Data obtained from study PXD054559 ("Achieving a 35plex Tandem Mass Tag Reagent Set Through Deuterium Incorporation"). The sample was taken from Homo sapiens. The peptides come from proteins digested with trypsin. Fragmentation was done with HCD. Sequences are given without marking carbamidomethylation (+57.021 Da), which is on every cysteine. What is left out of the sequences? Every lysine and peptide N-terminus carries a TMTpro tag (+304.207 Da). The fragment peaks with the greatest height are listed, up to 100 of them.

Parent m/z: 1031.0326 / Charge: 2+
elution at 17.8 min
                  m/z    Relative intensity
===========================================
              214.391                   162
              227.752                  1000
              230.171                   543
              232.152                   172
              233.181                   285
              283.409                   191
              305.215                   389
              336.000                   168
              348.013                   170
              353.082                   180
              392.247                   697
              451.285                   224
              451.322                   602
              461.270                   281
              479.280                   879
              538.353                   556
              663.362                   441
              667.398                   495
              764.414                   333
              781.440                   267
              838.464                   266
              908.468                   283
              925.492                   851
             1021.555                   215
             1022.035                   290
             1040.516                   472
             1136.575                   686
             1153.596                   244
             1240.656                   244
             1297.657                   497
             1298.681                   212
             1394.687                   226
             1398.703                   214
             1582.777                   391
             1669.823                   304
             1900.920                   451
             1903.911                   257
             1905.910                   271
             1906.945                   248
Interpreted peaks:
305.215	tag ion
392.247	b1
451.285	a2
451.322	y1
461.270	b2-18
479.280	b2
538.353	y2
663.362	b4
667.398	y3
764.414	b5
781.440	y4
838.464	y5
908.468	b7
925.492	y6
1021.555	b8
1022.035	parent-18^2+
1040.516	y7
1136.575	b9
1153.596	y8
1297.657	y10
1394.687	b12
1398.703	y11
1582.777	y13
1669.823	y14
Proposed peptide: SSPSTGSLDSGNESK
Confidence: high, 99%
Monoisotopic mass: 2060.0519 Da
Share of listed intensity explained: 69%
Cleavages seen: 12 of 14
Protein's organism: Homo sapiens
Observed mass: 2060.051 Da
Residues whose order the peaks leave open: P3-S4, G6-S7